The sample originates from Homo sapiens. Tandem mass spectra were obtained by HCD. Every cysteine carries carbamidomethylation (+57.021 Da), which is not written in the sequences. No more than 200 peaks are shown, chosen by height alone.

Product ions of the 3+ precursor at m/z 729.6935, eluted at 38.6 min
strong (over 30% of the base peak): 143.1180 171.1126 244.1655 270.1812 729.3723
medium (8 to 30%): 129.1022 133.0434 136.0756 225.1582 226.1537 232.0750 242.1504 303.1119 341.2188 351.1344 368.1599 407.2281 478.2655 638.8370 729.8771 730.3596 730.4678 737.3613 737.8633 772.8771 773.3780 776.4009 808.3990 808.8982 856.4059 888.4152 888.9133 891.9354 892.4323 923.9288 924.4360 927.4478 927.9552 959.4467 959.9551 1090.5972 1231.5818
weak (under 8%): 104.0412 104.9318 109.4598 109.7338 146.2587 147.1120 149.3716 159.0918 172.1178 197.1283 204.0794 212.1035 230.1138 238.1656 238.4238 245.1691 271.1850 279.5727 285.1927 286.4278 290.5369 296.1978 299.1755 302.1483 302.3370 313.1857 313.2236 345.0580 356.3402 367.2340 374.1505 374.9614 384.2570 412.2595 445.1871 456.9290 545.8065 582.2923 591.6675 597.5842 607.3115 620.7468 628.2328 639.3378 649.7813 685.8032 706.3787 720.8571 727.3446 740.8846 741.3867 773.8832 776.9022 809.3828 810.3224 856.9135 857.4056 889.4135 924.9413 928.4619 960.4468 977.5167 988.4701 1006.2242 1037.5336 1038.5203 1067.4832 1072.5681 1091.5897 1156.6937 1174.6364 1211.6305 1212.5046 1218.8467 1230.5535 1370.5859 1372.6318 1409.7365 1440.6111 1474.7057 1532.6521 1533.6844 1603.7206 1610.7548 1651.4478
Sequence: GLVAACAAGGQGHAM(+15.99)IVEAYPK, probability 0.99
Precursor mass error: -1.2 ppm; Intensity explained: 62%; Backbone bonds with an ion: 14 of 21; Organism: Homo sapiens; Observed mass: 2186.059 Da; Stretches of unproven order: G1-L2, G9-H13, A14-I16
Annotated peaks: y1-H2O at 129.10; imm(C(cam)) at 133.04; imm(Y) at 136.08; a2 at 143.12; y1 at 147.11; b2 at 171.11; b2 iso1 at 172.12; int. AC-CO at 204.08; y2-H2O at 226.15; int. AC at 232.08; int. VAA at 242.15; y2 at 244.17; y2 iso1 at 245.17; b3 at 270.18; b3 iso1 at 271.19; int. AAC at 303.11; a4 at 313.22; b4 at 341.22; int. AACA at 374.15; y3 at 407.23; b5 at 412.26; y4 at 478.27; y5 at 607.31; y6 at 706.38; y14 2+ at 737.36; y14 2+ iso1 at 737.86; y15-CH4SO 2+ at 740.88; y15-CH4SO 2+ iso1 at 741.39; y15 2+ at 772.88; y15 2+ iso1 at 773.38; y15 2+ iso2 at 773.88; y16-CH4SO 2+ at 776.40; y16-CH4SO 2+ iso1 at 776.90; y16 2+ at 808.40; y16 2+ iso1 at 808.90; y17 2+ at 888.42; y17 2+ iso1 at 888.91; y17 2+ iso2 at 889.41; y18-CH4SO 2+ at 891.94; y18-CH4SO 2+ iso1 at 892.43; y18 2+ at 923.93; y18 2+ iso1 at 924.44; y18 2+ iso2 at 924.94; y19-CH4SO 2+ at 927.45; y19-CH4SO 2+ iso1 at 927.96; y19-CH4SO 2+ iso2 at 928.46; y19 2+ at 959.45; y19 2+ iso1 at 959.96; y9 at 1037.53